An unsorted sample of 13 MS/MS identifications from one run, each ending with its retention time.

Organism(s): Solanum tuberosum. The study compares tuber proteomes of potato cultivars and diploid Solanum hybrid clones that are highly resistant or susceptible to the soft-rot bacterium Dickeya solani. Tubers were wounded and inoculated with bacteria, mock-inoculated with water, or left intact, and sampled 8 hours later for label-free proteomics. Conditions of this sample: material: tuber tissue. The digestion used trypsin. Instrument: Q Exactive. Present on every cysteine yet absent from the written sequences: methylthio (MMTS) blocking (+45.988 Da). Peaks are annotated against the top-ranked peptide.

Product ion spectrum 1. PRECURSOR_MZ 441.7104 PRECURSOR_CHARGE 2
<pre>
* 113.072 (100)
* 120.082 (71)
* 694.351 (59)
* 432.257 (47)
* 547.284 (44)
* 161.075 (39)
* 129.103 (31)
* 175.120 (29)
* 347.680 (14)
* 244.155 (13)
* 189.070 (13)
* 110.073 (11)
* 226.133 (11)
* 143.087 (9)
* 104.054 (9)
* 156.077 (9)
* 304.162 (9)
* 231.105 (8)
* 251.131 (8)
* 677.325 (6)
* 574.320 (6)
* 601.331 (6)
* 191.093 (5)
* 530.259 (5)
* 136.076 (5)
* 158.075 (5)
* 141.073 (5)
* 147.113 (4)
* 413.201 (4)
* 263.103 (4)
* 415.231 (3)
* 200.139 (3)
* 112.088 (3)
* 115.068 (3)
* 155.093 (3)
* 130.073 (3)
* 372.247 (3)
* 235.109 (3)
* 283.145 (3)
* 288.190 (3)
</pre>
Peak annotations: imm M at 104.054 | imm R-17 at 112.088 | imm F at 120.082 | a2 at 161.075 | y1 at 175.120 | b2 at 189.070 | int FD-28 at 235.109 | int FD at 263.103 | y2 at 304.162 | y5^2+ at 347.680 | y6^2+ at 413.201 | y3-17 at 415.231 | y3 at 432.257 | y4-17 at 530.259 | y4 at 547.284 | y5-17 at 677.325 | y5 at 694.351
Shortlist:
- GMFDKER	99%
Elution time: 27.1 minutes

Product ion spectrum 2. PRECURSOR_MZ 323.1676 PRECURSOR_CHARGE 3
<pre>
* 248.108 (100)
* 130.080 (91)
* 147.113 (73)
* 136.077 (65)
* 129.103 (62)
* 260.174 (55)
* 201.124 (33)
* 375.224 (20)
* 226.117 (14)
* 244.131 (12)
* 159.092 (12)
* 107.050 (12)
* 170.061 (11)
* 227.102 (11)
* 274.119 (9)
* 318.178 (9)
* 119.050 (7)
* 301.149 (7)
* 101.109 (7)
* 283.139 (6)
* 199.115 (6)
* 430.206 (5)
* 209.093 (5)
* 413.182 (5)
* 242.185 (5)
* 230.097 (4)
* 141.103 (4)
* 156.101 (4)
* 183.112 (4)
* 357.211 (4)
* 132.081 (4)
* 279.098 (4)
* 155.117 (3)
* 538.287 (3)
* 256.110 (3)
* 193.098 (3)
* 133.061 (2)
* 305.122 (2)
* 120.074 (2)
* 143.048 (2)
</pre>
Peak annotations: a1 at 101.109 | y1-18 at 129.103 | imm Y at 136.077 | y1 at 147.113 | imm W at 159.092 | b2-18 at 226.117 | b2-17 at 227.102 | y2-18 at 242.185 | b2 at 244.131 | y3-18 at 357.211 | y3 at 375.224 | b3-17 at 413.182 | b3 at 430.206 | y4 at 538.287
Shortlist:
- KDWYDIK	95%
Elution time: 50.6 minutes

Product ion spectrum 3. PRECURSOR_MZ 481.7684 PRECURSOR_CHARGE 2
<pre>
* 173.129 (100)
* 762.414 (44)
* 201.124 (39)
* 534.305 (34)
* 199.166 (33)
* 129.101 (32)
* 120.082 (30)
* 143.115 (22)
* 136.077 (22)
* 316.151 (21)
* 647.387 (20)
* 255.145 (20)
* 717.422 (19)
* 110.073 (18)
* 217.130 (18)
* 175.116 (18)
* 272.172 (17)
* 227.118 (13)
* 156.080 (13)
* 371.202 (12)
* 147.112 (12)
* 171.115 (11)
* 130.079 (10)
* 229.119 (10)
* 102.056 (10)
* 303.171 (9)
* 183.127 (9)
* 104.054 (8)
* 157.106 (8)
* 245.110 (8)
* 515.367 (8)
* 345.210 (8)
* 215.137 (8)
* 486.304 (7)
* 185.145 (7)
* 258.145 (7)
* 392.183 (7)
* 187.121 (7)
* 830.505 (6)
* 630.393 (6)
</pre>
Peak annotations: imm Y at 136.077 | a2 at 173.129 | b2 at 201.124 | int LD at 229.119 | y2-17 at 255.145 | y2 at 272.172 | b3 at 316.151 | int DIY at 392.183 | y4 at 534.305 | y5 at 647.387 | y6 at 762.414
Shortlist:
- SLDIYVPR	99%
Elution time: 69.4 minutes

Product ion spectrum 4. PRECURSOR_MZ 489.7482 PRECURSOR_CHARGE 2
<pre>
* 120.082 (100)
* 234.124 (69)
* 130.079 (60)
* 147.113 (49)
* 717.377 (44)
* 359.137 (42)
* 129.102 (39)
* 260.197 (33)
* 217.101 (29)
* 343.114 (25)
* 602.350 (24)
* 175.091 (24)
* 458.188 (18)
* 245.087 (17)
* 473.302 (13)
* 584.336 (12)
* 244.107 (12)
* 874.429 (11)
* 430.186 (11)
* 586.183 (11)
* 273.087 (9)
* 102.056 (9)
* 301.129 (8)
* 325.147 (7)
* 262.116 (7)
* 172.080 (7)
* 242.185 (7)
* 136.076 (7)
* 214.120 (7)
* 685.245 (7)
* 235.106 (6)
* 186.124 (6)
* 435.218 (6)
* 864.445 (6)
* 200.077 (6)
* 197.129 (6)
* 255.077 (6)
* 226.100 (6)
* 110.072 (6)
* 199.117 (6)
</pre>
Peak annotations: imm E at 102.056 | imm F at 120.082 | y1-18 at 129.102 | y1 at 147.113 | int NV-28 at 186.124 | int NV at 214.120 | a2 at 234.124 | y2-18 at 242.185 | b2-18 at 244.107 | y2 at 260.197 | b2 at 262.116 | b3-18 at 359.137 | int DENV at 458.188 | y5-18 at 584.336 | y5 at 602.350 | y6 at 717.377 | y7 at 864.445
Shortlist:
- NFDENVLK	99%
Elution time: 51.4 minutes

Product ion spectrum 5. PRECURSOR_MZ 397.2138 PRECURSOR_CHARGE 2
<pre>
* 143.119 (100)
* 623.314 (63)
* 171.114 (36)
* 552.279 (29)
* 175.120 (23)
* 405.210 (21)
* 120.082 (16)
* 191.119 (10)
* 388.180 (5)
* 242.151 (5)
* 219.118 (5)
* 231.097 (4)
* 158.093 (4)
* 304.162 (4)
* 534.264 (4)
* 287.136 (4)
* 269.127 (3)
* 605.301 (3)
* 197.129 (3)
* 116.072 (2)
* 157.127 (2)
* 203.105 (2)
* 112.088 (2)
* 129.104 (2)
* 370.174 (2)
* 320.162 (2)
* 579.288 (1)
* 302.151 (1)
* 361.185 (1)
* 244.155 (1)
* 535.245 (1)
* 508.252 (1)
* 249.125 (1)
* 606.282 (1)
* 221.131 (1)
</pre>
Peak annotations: imm R-17 at 112.088 | imm F at 120.082 | a2 at 143.119 | y1-17 at 158.093 | b2 at 171.114 | y1 at 175.120 | int TE-28 at 203.105 | int FT-28 at 221.131 | int TE at 231.097 | b3 at 242.151 | int FT at 249.125 | y2-17 at 287.136 | int AFT-18 at 302.151 | y2 at 304.162 | int AFT at 320.162 | y3-17 at 388.180 | y3 at 405.210 | y4-18 at 534.264 | y4 at 552.279 | y5-18 at 605.301 | y5 at 623.314
Shortlist:
- GLAFTER	99%
Elution time: 44.2 minutes

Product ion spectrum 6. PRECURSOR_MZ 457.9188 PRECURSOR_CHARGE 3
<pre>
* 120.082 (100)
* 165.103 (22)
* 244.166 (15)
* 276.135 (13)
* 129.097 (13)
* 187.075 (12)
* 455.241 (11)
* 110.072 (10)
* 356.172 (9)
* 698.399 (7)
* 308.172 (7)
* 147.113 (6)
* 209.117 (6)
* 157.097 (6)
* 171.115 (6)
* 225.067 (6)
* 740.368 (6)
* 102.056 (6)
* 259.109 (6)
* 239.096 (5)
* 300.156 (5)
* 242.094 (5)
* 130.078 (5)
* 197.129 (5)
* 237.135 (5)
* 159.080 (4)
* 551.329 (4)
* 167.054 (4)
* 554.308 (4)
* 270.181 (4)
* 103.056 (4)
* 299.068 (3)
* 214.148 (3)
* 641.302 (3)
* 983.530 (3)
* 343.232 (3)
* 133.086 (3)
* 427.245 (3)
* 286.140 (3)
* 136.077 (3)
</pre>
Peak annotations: imm E at 102.056 | imm H at 110.072 | imm F at 120.082 | y1 at 147.113 | int IG at 171.115 | int VP at 197.129 | int HV at 237.135 | y2 at 244.166 | b2-17 at 259.109 | b2 at 276.135 | int GEV at 286.140 | int IGE at 300.156 | int AHV at 308.172 | y3 at 343.232 | int FAH at 356.172 | y8-17^2+ at 455.241 | y5 at 551.329 | y6 at 698.399 | y9 at 983.530
Shortlist:
- FQIGEVFAHVPK	99%
Elution time: 93.7 minutes

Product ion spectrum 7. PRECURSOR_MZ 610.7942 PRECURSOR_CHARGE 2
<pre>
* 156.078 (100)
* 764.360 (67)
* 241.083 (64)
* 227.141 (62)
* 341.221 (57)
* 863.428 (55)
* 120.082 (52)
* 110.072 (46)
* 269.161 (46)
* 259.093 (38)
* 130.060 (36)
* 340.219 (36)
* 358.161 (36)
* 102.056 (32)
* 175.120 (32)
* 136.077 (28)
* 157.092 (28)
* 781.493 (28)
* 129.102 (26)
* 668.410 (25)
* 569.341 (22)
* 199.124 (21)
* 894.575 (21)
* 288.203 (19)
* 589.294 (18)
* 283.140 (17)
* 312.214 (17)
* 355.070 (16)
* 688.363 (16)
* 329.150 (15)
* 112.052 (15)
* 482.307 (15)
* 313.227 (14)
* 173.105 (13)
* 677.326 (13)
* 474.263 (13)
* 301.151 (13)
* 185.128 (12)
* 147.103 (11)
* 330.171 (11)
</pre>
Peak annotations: a1 at 102.056 | y1 at 175.120 | b2-18 at 241.083 | b2 at 259.093 | y2 at 288.203 | a3 at 330.171 | b3 at 358.161 | y5 at 677.326 | y6 at 764.360 | y7 at 863.428
Shortlist:
- (+42.01)-SEVVSMEEIR	99%
Elution time: 80.8 minutes

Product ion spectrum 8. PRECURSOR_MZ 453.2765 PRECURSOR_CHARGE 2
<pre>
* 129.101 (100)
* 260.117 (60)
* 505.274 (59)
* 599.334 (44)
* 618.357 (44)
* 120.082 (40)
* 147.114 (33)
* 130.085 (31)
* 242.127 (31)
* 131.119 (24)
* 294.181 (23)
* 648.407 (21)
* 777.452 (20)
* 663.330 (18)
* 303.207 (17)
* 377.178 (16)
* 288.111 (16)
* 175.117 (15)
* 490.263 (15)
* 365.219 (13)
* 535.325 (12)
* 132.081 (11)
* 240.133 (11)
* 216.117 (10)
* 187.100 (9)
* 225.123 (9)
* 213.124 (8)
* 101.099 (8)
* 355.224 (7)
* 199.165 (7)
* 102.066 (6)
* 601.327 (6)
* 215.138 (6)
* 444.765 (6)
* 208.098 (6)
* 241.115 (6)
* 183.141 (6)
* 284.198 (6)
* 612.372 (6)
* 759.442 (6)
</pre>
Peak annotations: imm F at 120.082 | y1-18 at 129.101 | y1-17 at 130.085 | y1 at 147.114 | b2-18 at 240.133 | int LGL at 284.198 | y2 at 294.181 | y3 at 365.219 | p-17^2+ at 444.765 | y5 at 535.325 | b6 at 612.372 | y6 at 648.407 | b7 at 759.442 | y7 at 777.452
Shortlist:
- KELGLAFK	99%
Elution time: 49.4 minutes

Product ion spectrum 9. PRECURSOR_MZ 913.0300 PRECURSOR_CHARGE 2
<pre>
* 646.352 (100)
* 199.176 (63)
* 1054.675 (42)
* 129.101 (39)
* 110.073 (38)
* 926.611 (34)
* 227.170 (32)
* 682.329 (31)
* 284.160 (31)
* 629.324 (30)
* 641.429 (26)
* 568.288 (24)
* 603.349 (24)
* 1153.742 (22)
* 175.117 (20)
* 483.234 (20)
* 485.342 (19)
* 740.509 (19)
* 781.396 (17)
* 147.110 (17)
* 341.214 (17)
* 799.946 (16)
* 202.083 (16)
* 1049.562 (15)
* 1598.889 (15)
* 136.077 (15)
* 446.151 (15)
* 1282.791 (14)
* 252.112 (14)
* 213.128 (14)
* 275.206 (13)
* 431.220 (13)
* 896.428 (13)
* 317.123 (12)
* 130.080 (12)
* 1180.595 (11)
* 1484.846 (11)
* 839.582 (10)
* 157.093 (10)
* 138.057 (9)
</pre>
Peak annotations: y1-18 at 129.101 | y2 at 275.206 | b3 at 341.214 | int NSDE at 446.151 | y4 at 485.342 | y6 at 740.509 | y14^2+ at 799.946 | y7 at 839.582 | y8 at 926.611 | y9 at 1054.675 | y10 at 1153.742 | y11 at 1282.791 | y13 at 1484.846 | y14 at 1598.889
Shortlist:
- IINSDEVQSVVRPIKK	99%
Elution time: 58.0 minutes

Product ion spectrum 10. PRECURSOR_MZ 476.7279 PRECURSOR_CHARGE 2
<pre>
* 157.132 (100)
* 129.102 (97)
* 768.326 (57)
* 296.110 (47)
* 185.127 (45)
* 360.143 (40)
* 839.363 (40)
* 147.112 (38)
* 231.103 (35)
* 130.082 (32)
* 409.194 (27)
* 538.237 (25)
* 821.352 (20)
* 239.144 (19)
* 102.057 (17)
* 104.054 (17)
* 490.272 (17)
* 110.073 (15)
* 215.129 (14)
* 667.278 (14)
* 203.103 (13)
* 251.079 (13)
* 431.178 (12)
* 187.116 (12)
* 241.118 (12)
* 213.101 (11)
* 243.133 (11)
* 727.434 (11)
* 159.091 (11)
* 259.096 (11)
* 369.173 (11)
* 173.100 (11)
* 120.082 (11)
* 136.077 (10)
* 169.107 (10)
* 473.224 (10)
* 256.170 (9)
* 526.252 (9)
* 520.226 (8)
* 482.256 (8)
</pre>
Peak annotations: y1-18 at 129.102 | y1 at 147.112 | a2 at 157.132 | b2 at 185.127 | int EL at 243.133 | y2 at 296.110 | int TEE at 360.143 | y3 at 409.194 | int ATEE at 431.178 | int TEEL at 473.224 | y4-18 at 520.226 | b5-18 at 526.252 | y4 at 538.237 | y5 at 667.278 | y6 at 768.326 | y7-18 at 821.352 | y7 at 839.363
Shortlist:
- LATEELCK	99%
Elution time: 58.3 minutes

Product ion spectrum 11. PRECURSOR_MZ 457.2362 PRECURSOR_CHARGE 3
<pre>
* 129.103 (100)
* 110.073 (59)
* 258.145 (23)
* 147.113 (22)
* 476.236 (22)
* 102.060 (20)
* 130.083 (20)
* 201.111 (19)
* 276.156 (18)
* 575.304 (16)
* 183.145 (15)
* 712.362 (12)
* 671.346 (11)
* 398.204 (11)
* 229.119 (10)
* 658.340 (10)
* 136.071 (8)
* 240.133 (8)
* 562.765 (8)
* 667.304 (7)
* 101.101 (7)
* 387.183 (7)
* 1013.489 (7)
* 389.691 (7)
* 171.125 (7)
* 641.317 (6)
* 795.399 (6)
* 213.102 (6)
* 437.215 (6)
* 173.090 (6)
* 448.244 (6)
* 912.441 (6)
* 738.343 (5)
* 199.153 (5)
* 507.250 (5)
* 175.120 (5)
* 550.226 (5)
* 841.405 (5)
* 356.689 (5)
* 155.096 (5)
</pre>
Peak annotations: imm H at 110.073 | y1-18 at 129.103 | y1 at 147.113 | int TA at 173.090 | int VE at 229.119 | y2-18 at 258.145 | y2 at 276.156 | y6^2+ at 356.689 | y3-18 at 387.183 | b7-17^2+ at 389.691 | b7^2+ at 398.204 | int AEHV at 437.215 | y4 at 476.236 | y9^2+ at 507.250 | y10-18^2+ at 562.765 | y5 at 575.304 | b6-17 at 641.317 | b6 at 658.340 | y6 at 712.362 | b7 at 795.399 | y7 at 841.405 | y8 at 912.441 | y9 at 1013.489
Shortlist:
- KVETAEHVAEEK	99%
Elution time: 21.6 minutes

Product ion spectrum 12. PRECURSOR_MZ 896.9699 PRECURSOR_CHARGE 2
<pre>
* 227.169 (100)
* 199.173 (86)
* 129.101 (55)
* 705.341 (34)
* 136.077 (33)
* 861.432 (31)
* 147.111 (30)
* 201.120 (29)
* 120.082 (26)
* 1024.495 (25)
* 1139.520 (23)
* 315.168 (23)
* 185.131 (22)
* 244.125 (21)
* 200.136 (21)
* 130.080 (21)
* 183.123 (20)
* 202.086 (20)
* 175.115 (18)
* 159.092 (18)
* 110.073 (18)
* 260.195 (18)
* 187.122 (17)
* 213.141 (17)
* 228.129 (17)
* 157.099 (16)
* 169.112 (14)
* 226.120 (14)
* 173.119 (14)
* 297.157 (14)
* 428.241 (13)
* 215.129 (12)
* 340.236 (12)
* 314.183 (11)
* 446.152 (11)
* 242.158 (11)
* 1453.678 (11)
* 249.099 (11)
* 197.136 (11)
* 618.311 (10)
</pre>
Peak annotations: y1-18 at 129.101 | imm Y at 136.077 | y1 at 147.111 | y2 at 260.195 | int ISN-18 at 297.157 | int ISN at 315.168 | int SNED at 446.152 | y5 at 618.311 | y6 at 705.341 | y8 at 861.432 | y9 at 1024.495 | y10 at 1139.520 | y13 at 1453.678
Shortlist:
- LLISNLDYGVSNEDIK	99%
Elution time: 91.1 minutes

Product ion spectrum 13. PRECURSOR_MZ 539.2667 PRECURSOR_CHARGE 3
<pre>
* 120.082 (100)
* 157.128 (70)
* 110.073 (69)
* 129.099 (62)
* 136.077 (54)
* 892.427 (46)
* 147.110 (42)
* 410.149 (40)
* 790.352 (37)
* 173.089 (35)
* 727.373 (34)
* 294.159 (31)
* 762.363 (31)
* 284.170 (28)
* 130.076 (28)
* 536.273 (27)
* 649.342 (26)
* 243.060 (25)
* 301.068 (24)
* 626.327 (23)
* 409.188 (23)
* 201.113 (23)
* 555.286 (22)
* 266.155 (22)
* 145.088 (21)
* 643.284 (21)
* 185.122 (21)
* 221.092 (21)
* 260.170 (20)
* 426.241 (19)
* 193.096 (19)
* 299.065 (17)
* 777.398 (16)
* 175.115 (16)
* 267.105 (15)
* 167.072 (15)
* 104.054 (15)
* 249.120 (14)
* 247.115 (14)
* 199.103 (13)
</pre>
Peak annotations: imm H at 110.073 | imm F at 120.082 | imm Y at 136.077 | y1 at 147.110 | a2 at 193.096 | b2 at 221.092 | y2 at 284.170 | y4 at 426.241 | y5 at 555.286 | y6 at 626.327 | b6 at 643.284 | y7 at 727.373 | b7 at 790.352
Shortlist:
- GYGHVEFVTAEAAHK	99%
Elution time: 46.5 minutes